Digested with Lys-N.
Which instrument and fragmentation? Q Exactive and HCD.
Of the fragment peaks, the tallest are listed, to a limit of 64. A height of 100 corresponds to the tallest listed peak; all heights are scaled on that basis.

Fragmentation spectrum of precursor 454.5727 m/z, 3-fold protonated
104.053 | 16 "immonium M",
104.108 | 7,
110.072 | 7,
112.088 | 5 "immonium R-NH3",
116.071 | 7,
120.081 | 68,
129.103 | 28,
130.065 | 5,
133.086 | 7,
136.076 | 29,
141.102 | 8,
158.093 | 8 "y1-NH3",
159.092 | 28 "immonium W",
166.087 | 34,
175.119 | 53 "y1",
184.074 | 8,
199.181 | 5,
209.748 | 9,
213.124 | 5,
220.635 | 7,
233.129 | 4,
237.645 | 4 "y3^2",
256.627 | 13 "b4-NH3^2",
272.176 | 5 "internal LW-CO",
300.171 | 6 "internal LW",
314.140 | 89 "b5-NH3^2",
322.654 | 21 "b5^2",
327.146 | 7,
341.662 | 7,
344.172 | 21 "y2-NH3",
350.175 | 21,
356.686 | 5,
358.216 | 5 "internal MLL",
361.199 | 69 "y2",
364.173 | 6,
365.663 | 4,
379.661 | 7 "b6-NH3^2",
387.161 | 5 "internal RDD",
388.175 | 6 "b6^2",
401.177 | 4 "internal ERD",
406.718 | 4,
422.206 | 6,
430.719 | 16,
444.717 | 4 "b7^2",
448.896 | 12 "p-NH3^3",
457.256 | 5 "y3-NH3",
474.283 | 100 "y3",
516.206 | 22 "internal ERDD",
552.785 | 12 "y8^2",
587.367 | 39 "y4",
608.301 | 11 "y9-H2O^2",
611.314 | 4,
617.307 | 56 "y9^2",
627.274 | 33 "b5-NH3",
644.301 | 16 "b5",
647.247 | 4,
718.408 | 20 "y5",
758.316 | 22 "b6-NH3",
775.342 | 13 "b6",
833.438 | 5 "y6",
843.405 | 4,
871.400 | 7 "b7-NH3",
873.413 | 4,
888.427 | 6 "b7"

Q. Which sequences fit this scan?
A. KERDDMLLWR
Certainty: very high

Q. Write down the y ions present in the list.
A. y1, y2, y3, y4, y5, y6, y8 and y9.

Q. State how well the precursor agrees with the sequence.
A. Theoretical m/z = 454.5713, thus error = +3.0 ppm.

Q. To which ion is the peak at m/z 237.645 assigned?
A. m/z: 237.645 | Ion: y3^2 | Description: the last 3 residues (LWR), charge 2+